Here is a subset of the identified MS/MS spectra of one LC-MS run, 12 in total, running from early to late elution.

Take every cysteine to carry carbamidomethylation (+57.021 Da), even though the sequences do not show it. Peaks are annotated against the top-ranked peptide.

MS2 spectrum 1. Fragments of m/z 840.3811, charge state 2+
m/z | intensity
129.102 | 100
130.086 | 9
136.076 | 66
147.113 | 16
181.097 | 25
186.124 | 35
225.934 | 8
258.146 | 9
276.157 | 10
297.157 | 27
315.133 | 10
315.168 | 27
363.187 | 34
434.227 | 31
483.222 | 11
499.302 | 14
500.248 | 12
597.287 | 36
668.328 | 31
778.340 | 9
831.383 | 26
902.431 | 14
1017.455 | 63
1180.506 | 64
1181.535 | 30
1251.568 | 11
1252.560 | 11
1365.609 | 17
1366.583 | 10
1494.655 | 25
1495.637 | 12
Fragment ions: 147.113 y1 +K | 276.157 y2 +E | 363.187 y3 +S | 434.227 y4 +A | 597.287 y5 +Y | 668.328 y6 +A | 831.383 y7 +Y | 902.431 y8 +A | 1017.455 y9 +D | 1180.506 y10 +Y | 1251.568 y11 +A | 1365.609 y12 +N | 1494.655 y13 +E | 186.124 b2 +GK | 315.168 b3 +E | 500.248 b5 +NA | 778.340 b7 +YD | 129.102 y1-H2O | 130.086 y1-NH3 | 258.146 y2-H2O | 297.157 b3-H2O | 483.222 b5-NH3 | 315.133 ENA internal | 136.076 imm. Y
Candidate peptides:
1. GKENAYDAYAYASEK | 0.99

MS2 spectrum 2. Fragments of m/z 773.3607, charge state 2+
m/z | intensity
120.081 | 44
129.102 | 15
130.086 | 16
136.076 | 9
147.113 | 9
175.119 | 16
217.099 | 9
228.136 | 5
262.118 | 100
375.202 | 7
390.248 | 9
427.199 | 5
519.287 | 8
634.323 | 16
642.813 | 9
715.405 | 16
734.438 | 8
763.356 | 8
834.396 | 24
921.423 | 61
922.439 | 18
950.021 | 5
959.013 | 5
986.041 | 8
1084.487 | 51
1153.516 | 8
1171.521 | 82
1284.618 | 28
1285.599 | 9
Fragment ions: 175.119 y1 +R | 390.248 y3 +SK | 519.287 y4 +E | 634.323 y5 +D | 763.356 y6 +E | 834.396 y7 +A | 921.423 y8 +S | 1084.487 y9 +Y | 1171.521 y10 +S | 1284.618 y11 +L | 642.813 y11++ | 262.118 b2 +FN | 375.202 b3 +L | 1153.516 y10-H2O | 228.136 NL internal | 120.081 imm. F | 136.076 imm. Y
Candidate peptides:
1. FNLSYSAEDESKR | 0.99

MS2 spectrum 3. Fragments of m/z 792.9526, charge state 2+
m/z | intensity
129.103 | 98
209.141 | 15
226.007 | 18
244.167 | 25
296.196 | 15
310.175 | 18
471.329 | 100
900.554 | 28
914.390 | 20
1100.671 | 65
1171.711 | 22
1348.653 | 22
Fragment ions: 471.329 y4 | 900.554 y8 | 1100.671 y10 +SI | 1171.711 y11 +A | 129.103 y1-H2O
Candidate peptides:
1. LGNEASISQTIPVKK | 0.90

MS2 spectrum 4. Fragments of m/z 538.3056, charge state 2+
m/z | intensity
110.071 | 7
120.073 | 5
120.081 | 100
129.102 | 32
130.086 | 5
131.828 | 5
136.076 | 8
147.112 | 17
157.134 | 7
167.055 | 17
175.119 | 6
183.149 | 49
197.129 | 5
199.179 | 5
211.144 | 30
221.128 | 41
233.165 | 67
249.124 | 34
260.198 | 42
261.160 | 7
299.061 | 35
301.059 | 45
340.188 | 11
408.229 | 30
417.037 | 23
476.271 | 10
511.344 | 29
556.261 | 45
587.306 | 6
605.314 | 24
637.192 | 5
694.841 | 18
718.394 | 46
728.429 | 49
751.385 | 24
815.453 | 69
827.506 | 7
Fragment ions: 147.112 y1 +K | 260.198 y2 +L | 476.271 y4 +TD | 605.314 y5 +E | 718.394 y6 +L | 815.453 y7 +P | 408.229 y7++ | 261.160 b2 +IF | 129.102 y1-H2O | 130.086 y1-NH3 | 587.306 y5-H2O | 233.165 a2 | 183.149 PL-CO internal | 211.144 PL internal | 340.188 PLE internal | 556.261 PLETD internal | 120.081 imm. F
Candidate peptides:
1. IFPLETDLK | 0.99

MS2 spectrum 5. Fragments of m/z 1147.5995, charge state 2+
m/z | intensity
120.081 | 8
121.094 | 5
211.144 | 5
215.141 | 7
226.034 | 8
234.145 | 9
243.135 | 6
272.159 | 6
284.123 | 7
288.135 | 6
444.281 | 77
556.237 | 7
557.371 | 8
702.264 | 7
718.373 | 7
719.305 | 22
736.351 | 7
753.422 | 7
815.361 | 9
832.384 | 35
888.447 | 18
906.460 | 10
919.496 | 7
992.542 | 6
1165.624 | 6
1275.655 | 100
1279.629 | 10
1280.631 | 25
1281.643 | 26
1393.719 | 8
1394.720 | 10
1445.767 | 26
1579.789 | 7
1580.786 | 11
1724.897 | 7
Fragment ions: 234.145 y2 +SK | 444.281 y4 +PI | 557.371 y5 +I | 992.542 y9 | 1275.655 y12 +PAD | 1445.767 y14 +GI | 736.351 b7 | 906.460 b9 +LG | 288.135 b3-H2O | 888.447 b9-H2O | 211.144 IP internal | 215.141 IT internal | 243.135 EL internal | 272.159 TGI internal | 284.123 PAD internal | 556.237 PADSAN internal | 120.081 imm. F
Candidate peptides:
1. FTGITSELGIPADSANYIPISK | 0.90

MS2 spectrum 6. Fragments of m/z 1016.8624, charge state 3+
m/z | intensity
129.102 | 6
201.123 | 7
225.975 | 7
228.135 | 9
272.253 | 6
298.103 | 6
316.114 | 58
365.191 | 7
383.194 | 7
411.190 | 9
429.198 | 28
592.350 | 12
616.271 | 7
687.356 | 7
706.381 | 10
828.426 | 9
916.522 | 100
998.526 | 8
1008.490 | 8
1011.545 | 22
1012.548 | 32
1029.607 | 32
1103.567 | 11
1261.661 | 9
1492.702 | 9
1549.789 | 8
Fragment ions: 592.350 y6 | 706.381 y7 +N | 916.522 y9 +PI | 1029.607 y10 +L | 1103.567 y21++ | 316.114 b3 +EDA | 429.198 b4 +I | 129.102 y1-H2O | 201.123 y2-NH3 | 298.103 b3-H2O | 411.190 b4-H2O | 228.135 IN internal
Candidate peptides:
1. EDAIVTLTPHQGQEASNEVLPINFGGLAK | 0.90

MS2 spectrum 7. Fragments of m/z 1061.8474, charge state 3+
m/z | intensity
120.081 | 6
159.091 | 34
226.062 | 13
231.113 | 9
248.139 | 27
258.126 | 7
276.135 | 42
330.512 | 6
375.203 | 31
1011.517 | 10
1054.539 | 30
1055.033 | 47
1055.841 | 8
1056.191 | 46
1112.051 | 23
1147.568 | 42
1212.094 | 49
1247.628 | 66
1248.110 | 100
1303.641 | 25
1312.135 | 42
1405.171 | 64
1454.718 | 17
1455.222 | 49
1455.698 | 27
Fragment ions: 1054.539 y18++ | 1112.051 y19++ +D | 1147.568 y20++ +A | 1212.094 y21++ +E | 1312.135 y23++ +EA | 1405.171 y24++ +W | 1454.718 y25++ +V | 276.135 b2 +QF | 375.203 b3 +V | 258.126 b2-H2O | 248.139 a2 | 1055.841 p-H2O+++ | 120.081 imm. F | 159.091 imm. W | 1055.033 y18++ isotope | 1455.222 y25++ isotope
Candidate peptides:
1. QFVWEAEADSSSYVIREETNPENLLTR | 0.90

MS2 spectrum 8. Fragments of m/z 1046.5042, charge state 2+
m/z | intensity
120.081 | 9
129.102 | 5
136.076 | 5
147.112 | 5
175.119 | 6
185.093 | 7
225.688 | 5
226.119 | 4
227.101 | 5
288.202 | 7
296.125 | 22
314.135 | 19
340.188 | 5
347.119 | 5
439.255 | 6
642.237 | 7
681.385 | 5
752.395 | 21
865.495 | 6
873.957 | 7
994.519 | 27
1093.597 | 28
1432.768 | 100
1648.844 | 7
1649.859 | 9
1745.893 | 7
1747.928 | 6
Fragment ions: 175.119 y1 +R | 288.202 y2 +L | 752.395 y6 | 994.519 y8 +EL | 1093.597 y9 +V | 1432.768 y12 +PEI | 1648.844 y14 +SE | 1745.893 y15 +P | 347.119 b4 | 642.237 b7-H2O | 185.093 SP internal | 227.101 EP internal | 296.125 PSE-H2O internal | 314.135 PSE internal | 340.188 PEI internal | 439.255 PEIV internal | 681.385 PEIVEL internal | 120.081 imm. F | 1649.859 y14 isotope
Candidate peptides:
1. DSGSPSEPEIVELSFTELR | 0.90

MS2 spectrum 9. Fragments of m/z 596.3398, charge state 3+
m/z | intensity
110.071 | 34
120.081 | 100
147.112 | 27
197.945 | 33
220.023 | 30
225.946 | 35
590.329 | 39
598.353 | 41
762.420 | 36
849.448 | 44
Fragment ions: 147.112 y1 +K | 590.329 y5 | 762.420 y7 +TA | 849.448 y8 +S | 598.353 b7
Candidate peptides:
1. ISAVGGIIGAVSTAGVTWK | 0.90

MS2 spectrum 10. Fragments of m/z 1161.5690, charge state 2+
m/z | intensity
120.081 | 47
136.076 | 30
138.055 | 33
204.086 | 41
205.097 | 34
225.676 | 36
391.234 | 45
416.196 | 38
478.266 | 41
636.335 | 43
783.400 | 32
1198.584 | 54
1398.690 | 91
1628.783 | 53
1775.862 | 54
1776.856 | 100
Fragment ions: 391.234 y3 +PFK | 478.266 y4 +S | 636.335 y6 +SA | 783.400 y7 +F | 1198.584 y11 | 1398.690 y13 +TV | 1628.783 y15 +TE | 1775.862 y16 +F | 205.097 b2 +FG | 416.196 b4-H2O | 120.081 imm. F | 1776.856 y16 isotope
Candidate peptides:
1. FGTQIFTETVSNVDFSASPFK | 0.90

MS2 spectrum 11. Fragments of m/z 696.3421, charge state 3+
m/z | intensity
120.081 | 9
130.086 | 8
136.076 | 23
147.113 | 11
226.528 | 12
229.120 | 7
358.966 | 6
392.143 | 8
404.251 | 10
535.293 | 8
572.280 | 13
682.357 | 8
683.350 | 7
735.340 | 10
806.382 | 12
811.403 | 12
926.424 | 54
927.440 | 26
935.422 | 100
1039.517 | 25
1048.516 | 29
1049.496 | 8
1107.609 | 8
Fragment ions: 147.113 y1 +K | 404.251 y4 +SAV | 535.293 y5 +M | 682.357 y6 +F | 811.403 y7 +E | 926.424 y8 +D | 1039.517 y9 +L | 572.280 b5 | 735.340 b6 +Y | 806.382 b7 +A | 935.422 b8 +E | 1048.516 b9 +L | 130.086 y1-NH3 | 229.120 LD internal | 392.143 DEF internal | 120.081 imm. F | 136.076 imm. Y
Candidate peptides:
1. TRGQEYAELLDEFMSAVK | 0.99

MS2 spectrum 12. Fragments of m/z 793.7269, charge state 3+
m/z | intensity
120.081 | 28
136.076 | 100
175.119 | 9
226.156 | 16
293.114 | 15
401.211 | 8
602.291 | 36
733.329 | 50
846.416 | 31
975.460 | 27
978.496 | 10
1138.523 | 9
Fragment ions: 175.119 y1 +R | 401.211 y3 +PE | 602.291 y5 +NS | 733.329 y6 +M | 846.416 y7 +I | 975.460 y8 +E | 1138.523 y9 +Y | 293.114 YE internal | 120.081 imm. F | 136.076 imm. Y
Candidate peptides:
1. LGLALNYSVFYYEIMNSPER | 0.90

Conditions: The sample was sourced from Solanum lycopersicum. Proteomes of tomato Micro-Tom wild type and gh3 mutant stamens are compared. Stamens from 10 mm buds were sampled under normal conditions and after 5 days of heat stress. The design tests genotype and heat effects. The sample: strain: Micro-Tom; material: stamens from 10 mm floral buds. Digestion was done with trypsin. Measured on Q Exactive.